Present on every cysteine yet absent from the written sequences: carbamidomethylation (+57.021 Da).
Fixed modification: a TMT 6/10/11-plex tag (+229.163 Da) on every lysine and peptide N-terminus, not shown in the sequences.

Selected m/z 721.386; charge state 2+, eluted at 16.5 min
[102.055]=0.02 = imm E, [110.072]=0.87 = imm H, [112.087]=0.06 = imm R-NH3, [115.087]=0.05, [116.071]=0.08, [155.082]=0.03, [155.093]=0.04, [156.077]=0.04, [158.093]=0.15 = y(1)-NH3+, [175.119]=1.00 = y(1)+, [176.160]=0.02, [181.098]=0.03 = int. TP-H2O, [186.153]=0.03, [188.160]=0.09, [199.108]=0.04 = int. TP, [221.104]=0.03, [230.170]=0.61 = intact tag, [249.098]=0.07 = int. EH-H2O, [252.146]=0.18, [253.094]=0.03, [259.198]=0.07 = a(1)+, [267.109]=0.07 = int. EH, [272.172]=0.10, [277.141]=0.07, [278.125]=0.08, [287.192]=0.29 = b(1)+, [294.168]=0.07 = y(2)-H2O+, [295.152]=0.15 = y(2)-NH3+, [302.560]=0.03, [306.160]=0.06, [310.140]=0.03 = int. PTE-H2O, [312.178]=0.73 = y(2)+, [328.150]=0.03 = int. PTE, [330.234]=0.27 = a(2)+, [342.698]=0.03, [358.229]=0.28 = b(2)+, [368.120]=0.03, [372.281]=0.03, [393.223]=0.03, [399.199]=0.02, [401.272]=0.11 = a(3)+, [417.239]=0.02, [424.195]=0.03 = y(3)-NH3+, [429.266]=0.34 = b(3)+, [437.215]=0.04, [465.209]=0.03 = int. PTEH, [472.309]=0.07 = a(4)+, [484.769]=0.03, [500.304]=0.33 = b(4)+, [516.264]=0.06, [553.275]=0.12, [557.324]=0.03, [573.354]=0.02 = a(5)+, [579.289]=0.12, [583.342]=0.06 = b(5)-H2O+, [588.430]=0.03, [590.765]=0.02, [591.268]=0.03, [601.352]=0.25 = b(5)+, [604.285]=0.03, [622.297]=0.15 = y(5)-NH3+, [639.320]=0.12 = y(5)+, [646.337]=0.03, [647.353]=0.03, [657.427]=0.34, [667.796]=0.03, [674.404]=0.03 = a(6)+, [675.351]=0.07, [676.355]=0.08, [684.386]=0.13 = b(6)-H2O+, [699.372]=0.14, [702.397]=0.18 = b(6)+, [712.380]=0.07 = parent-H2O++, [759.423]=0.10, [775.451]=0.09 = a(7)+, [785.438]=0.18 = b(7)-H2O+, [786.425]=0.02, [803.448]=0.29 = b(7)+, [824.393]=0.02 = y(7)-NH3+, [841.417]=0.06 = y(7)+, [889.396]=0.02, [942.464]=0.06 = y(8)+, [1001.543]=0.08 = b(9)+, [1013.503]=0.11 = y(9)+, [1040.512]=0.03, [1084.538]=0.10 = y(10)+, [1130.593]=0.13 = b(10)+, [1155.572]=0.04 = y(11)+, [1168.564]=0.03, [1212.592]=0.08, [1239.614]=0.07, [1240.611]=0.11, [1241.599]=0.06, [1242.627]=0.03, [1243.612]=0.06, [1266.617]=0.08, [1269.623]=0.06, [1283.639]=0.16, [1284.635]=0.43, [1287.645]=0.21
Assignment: GAAATTTPTEHR - confident, 99%
Modifications: only the fixed ones
Monoisotopic mass: 1440.7524 Da
Explained intensity: 67%
Source protein: Serine/threonine-protein kinase WNK1 (Wnk1, P83741)
Organism: Mus musculus
Observed mass: 1440.757 Da
Stretches of unproven order: P8-T9

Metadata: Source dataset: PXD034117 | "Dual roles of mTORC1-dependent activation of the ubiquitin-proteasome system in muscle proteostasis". Sample species: Mus musculus. Conditions of this sample: material: skeletal muscle. The proteins had been digested by trypsin. Measurements were performed with Q Exactive HF as the instrument.